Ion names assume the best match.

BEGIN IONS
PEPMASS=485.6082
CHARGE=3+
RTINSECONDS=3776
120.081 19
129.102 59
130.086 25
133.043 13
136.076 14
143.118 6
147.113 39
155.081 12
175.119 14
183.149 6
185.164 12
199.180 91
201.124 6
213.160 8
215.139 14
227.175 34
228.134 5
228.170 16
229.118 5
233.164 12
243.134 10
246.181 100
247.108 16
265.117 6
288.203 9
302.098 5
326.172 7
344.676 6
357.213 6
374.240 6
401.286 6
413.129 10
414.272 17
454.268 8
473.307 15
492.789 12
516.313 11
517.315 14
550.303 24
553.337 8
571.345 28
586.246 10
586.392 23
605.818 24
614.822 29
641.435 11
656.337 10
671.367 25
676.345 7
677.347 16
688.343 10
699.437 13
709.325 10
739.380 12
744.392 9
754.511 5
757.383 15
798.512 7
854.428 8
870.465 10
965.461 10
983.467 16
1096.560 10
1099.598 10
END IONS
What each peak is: 147.113 -> y_1 +K, 246.181 -> y_2 +V, 571.345 -> y_5 +PLD, 699.437 -> y_6 +K, 798.512 -> y_7 +V, 492.789 -> y_9 2+ +GE, 1099.598 -> y_10 +N(deam), 550.303 -> y_10 2+, 614.822 -> y_11 2+ +E, 671.367 -> y_12 2+ +L, 227.175 -> b_2 +IL, 129.102 -> y_1-H2O, 130.086 -> y_1-NH3, 228.170 -> y_2-H2O, 553.337 -> y_5-H2O, 605.818 -> y_11-H2O 2+, 199.180 -> a_2, 201.124 -> int EV-CO, 215.139 -> int LE-CO, 229.118 -> int EV, 243.134 -> int LE, 302.098 -> int EN(deam)G, 326.172 -> int PLD, 357.213 -> int EVK, 454.268 -> int EVKP
Top candidate: ILEN(deam)GEVKPLDVK
P(correct): 0.99
Modifications: deamidation on N4 | Calculated monoisotopic mass: 1453.8028 Da | Intensity explained: 59% | Cleavages seen: 9 of 12 | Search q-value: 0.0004 | Organism: Escherichia coli | Measured neutral mass: 1453.803 Da

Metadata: The sample was obtained from Escherichia coli. The sample: strain: K-12; material: cell pellet; medium: M9 minimal medium with glucose. Proteolysis was carried out with trypsin. Mass spectrometer Q Exactive Plus, fragmentation HCD.